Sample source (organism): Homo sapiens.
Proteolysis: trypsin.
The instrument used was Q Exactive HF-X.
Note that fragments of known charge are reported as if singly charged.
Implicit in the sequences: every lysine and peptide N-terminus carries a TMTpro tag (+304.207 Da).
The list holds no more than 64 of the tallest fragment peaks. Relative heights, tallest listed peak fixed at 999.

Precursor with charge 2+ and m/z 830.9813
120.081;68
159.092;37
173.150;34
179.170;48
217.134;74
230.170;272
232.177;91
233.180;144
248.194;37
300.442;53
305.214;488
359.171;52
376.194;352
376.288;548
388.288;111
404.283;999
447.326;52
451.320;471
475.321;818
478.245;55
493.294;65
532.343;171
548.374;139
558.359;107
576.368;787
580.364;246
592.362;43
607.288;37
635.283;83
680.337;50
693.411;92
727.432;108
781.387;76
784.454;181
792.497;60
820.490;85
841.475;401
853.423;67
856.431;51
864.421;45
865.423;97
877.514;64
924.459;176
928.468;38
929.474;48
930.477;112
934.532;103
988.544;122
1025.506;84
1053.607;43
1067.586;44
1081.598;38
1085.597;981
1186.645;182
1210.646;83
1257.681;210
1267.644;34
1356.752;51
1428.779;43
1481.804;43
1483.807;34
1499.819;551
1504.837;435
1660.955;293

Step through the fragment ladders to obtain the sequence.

The uncharged mass of the precursor at m/z 830.9813 (2+) is 1659.948 Da.

From a start of water plus a proton (19.018), the y ions read from the C-terminal end:
y1 451.320: +432.302 = K(+304.21)
y2 580.364: +129.044 = E
y3 727.432: +147.068 = F
y4 784.454: +57.022 = G
y5 841.475: +57.021 = G
y6 988.544: +147.069 = F
y7 1085.597: +97.053 = P
y8 1186.645: +101.048 = T
y9 1257.681: +71.036 = A
Last y ion to MH+: 403.27 = V with the terminal +304.21

b series, read from the N-terminus, beginning at a proton (1.007):
b1 404.283: +403.276 = V with the terminal +304.21
b2 475.321: +71.038 = A
b3 576.368: +101.047 = T
b5 820.490: +244.122 = a gap, perhaps F + P, or L/I + M
b6 877.514: +57.024 = G
b7 934.532: +57.018 = G
b8 1081.598: +147.066 = F
b9 1210.646: +129.048 = E
Step from the final b ion to the whole peptide (MH+ - H2O): 432.30 = K(+304.21)

The matching peptide is VATPFGGFEK; 1659.948 Da is its calculated mass.

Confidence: 0.99
Assigned peaks:
404.283 → b1
1085.597 → y7
475.321 → b2
576.368 → b3
376.288 → a1
305.214 → whole tag
451.320 → y1
841.475 → y5
1660.955 → precursor
580.364 → y2
1257.681 → y9
1186.645 → y8
784.454 → y4
548.374 → a3
988.544 → y6
727.432 → y3
558.359 → b3-H2O
934.532 → b7
820.490 → b5
1210.646 → b9
635.283 → int PFGGFE
120.081 → immonium F
877.514 → b6
792.497 → a5
359.171 → int PFGG
447.326 → a2
1067.586 → y7-H2O
1053.607 → a8
1081.598 → b8